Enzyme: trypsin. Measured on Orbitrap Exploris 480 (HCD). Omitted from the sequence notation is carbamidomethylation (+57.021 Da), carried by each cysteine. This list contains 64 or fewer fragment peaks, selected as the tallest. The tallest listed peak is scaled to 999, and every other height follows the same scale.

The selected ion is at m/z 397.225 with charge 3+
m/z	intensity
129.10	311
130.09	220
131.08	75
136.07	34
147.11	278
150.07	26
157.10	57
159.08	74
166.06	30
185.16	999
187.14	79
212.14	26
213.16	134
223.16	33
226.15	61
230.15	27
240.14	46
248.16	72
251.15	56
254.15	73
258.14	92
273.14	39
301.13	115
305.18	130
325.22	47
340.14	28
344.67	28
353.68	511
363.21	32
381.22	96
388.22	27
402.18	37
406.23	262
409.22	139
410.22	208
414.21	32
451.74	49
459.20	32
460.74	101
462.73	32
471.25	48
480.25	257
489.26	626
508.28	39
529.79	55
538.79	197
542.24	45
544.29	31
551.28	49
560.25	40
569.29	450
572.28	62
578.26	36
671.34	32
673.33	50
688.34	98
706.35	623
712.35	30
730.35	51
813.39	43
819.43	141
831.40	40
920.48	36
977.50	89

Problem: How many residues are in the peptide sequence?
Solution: 11 residues long.

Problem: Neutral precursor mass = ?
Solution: That works out to 1188.653 Da: (m/z − 1.00728) × 3.

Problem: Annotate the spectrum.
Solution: 147.11: y(1)+ +K; 248.16: y(2)+ +T; 305.18: y(3)+ +G; 406.23: y(4)+ +T; 569.29: y(5)+ +Y; 706.35: y(6)+ +H; 353.68: y(6)++; 819.43: y(7)+ +I; 410.22: y(7)++; 920.48: y(8)+ +T; 460.74: y(8)++; 977.50: y(9)+ +G; 489.26: y(9)++; 538.79: y(10)++ +V; 213.16: b(2)+ +LV; 129.10: y(1)-H2O+; 130.09: y(1)-NH3+; 230.15: y(2)-H2O+; 388.22: y(4)-H2O+; 551.28: y(5)-H2O+; 688.34: y(6)-H2O+; 344.67: y(6)-H2O++; 451.74: y(8)-H2O++; 480.25: y(9)-H2O++; 529.79: y(10)-H2O++; 185.16: a(2)+; 131.08: GT-CO internal; 157.10: VG internal; 159.08: GT internal; 223.16: IH-CO internal; 240.14: VGT-H2O internal; 251.15: IH internal; 258.14: VGT internal; 273.14: HY-CO internal; 301.13: HY internal; 402.18: HYT internal; 409.22: GTIH internal; 414.21: IHY internal; 459.20: HYTG internal; 136.07: imm Y

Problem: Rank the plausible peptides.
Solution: LVGTIHYTGTK
Reliability: 99%

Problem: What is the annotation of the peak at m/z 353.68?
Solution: The identity of the m/z 353.68 peak is y(6)++: the last 6 residues (HYTGTK), charge 2+.

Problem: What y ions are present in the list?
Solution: y1, y2, y3, y4, y5, y6, y7, y8, y9 and y10.

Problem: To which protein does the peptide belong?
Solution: SAHS8 (RvY_02430-1, A0A1D1UJQ1, Ramazzottius varieornatus), residues 125 to 135.

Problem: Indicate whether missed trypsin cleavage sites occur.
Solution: None present.